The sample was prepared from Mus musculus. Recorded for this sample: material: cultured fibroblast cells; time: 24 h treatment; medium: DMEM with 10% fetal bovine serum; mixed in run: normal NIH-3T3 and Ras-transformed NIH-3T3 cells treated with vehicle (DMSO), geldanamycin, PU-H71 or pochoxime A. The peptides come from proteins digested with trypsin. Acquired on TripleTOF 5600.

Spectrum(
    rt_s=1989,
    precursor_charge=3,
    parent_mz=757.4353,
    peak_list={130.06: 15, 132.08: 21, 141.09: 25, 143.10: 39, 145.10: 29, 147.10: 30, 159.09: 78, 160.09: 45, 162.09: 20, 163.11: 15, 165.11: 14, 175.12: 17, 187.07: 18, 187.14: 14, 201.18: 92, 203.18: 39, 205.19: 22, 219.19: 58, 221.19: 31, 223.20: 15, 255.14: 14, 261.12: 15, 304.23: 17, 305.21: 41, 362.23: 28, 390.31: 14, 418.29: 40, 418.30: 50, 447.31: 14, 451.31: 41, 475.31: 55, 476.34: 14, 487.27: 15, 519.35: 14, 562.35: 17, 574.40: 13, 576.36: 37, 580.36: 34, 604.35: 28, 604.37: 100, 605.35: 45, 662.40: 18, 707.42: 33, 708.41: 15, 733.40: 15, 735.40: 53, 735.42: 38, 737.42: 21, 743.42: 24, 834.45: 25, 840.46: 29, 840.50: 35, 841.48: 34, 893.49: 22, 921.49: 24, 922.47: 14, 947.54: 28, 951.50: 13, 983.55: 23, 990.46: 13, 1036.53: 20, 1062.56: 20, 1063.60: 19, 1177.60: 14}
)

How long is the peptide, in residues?
The peptide is 16 residues long.

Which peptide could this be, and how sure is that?
(itraq8)-GIVSK(itraq8)DDITFVSGAPR
Confidence in the match: 0.99
Could also be: none in contention

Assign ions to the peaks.
y1+: 175.12
y2-NH3+: 255.14
whole tag: 305.21
b1+: 362.23
a2+: 447.31
b2+: 475.31
y5+: 487.27
b3+: 574.40
b7++: 662.40
y7+: 733.40
y8+: 834.45
y13-NH3++: 840.46
y9+: 947.54
y10+: 1062.56
y11+: 1177.60

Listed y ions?
y1, y5, y7, y8, y9, y10 and y11.